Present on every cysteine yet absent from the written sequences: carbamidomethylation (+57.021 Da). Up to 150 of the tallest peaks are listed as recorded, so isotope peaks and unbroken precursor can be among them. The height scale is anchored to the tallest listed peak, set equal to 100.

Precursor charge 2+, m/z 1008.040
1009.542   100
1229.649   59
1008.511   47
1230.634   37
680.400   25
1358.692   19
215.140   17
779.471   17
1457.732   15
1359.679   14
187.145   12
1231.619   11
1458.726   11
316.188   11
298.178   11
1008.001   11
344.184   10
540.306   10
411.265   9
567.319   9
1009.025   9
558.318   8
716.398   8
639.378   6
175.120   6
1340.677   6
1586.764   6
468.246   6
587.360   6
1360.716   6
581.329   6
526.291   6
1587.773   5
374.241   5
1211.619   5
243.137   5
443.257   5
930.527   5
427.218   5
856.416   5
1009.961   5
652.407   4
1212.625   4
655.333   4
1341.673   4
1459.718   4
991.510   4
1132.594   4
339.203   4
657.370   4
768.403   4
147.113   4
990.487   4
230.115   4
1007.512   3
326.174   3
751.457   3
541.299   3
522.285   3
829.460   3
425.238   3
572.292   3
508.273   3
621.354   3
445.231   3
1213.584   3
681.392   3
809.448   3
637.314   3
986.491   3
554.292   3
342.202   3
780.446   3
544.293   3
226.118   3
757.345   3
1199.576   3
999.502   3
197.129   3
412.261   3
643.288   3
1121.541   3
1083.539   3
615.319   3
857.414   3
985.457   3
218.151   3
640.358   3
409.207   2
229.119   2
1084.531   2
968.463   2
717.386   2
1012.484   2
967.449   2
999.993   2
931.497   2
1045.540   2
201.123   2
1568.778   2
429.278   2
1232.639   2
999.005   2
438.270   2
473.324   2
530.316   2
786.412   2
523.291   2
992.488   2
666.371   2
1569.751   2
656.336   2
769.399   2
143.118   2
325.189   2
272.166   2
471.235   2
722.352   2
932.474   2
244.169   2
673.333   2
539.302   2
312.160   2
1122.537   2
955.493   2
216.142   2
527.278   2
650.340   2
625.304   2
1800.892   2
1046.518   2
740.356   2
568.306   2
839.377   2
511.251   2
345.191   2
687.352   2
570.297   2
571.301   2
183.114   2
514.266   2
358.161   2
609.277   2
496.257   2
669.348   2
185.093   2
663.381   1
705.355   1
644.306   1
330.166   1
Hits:
- TITLEVEPSDTIENVK(fo)AK, 0.90
Modified residues: formylation on K16; Molecular formula: C87H147N21O33; Monoisotopic mass: 2014.0470 Da; Share of listed intensity explained: 38%; Cleavages seen: 14 of 17; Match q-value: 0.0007; Residues whose order the peaks leave open: T1-I2, T11-I12, N14-V15
Assigned peaks: 147.113 (y1), 218.151 (y2), 374.241 (y3), 587.360 (y5), 716.398 (y6), 930.527 (y8), 1045.540 (y9), 1132.594 (y10), 1229.649 (y11), 615.319 (y11++), 1358.692 (y12), 1457.732 (y13), 1586.764 (y14), 1800.892 (y16), 215.140 (b2), 316.188 (b3), 429.278 (b4), 558.318 (b5), 657.370 (b6), 786.412 (b7), 201.123 (y2-NH3), 1211.619 (y11-H2O), 1340.677 (y12-H2O), 1568.778 (y14-H2O), 1569.751 (y14-NH3), 197.129 (b2-H2O), 298.178 (b3-H2O), 411.265 (b4-H2O), 540.306 (b5-H2O), 639.378 (b6-H2O), 768.403 (b7-H2O), 187.145 (a2), 530.316 (a5), 185.093 (internal PS), 229.119 (internal EV), 243.137 (internal LE), 326.174 (internal VEP), 330.166 (internal DTI), 342.202 (internal LEV), 344.184 (internal TLE), 358.161 (internal EVE), 216.142 (b2 13C), 1212.625 (y11-H2O 13C), 1341.673 (y12-H2O 13C), 1458.726 (y13 13C), 1459.718 (y13 13C2), 1587.773 (y14 13C)

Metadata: The sample material stems from Homo sapiens. Digested with trypsin. Instrument: Q Exactive HF (fragmentation by HCD).